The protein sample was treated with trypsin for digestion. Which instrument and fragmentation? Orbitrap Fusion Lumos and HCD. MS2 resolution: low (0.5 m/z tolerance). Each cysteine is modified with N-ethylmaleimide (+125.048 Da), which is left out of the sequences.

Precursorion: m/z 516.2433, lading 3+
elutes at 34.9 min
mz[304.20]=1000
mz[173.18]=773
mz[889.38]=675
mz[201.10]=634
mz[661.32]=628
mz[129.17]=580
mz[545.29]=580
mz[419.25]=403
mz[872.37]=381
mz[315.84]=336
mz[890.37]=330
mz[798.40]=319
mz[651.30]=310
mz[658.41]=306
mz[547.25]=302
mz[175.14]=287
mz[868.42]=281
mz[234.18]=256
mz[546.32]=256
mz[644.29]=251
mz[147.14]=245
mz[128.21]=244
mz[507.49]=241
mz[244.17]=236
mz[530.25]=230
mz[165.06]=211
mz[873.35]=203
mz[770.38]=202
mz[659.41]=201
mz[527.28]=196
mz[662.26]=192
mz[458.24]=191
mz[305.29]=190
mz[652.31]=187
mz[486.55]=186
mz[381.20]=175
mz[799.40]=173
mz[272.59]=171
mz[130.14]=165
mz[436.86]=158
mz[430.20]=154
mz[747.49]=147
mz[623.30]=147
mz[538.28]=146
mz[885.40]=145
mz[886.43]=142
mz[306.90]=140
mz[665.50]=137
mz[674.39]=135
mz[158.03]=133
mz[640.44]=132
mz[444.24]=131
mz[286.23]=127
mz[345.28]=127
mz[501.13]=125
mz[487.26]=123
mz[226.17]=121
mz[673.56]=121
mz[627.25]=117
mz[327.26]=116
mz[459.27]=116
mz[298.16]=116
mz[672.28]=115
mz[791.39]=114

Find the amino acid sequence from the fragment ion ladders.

Precursor (3+) at m/z 516.2433: neutral mass 1545.708 Da.

y series, read from the C-terminus, beginning at water plus a proton (19.018):
y1 175.14: +156.12 = R
y2 304.20: +129.06 = E
y3 419.25: +115.05 = D
y4 547.25: +128.00 = K/Q
y5 661.32: +114.07 = N
y6 889.38: +228.06 = C(+125.05)
The whole peptide (MH+) lies 657.34 above the last y ion, matching an unresolved gap

Reading the b ions from the N-terminus, with a proton (1.007) as the start:
b2 201.10: +200.09 = maybe A + E, or L/I + S, or T + V; order not shown
b4 444.24: +243.14 = maybe D + K/Q, or E + N, or G + W, or R + S; order not shown
b5 545.29: +101.05 = T
b6 658.41: +113.12 = L/I

Together the steps give <200.09><243.14>TLCN(K/Q)DER, with each open stretch written as its mass. Each L may be isoleucine.

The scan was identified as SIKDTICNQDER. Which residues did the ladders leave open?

SI accounts for the 200.09 gap (calc. 200.116).
KD accounts for the 243.14 gap (calc. 243.122).
Calculated mass 1545.709 Da; observed 1545.708 Da.

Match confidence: 99%
Peak annotations:
175.14: y1+
304.20: y2+
419.25: y3+
547.25: y4+
661.32: y5+
889.38: y6+
201.10: b2+
444.24: b4+
545.29: b5+
658.41: b6+
286.23: y2-H2O+
530.25: y4-NH3+
644.29: y5-NH3+
527.28: b5-H2O+
640.44: b6-H2O+
868.42: b7-H2O+
173.18: a2+
546.32: b5+ iso1
662.26: y5+ iso1
890.37: y6+ iso1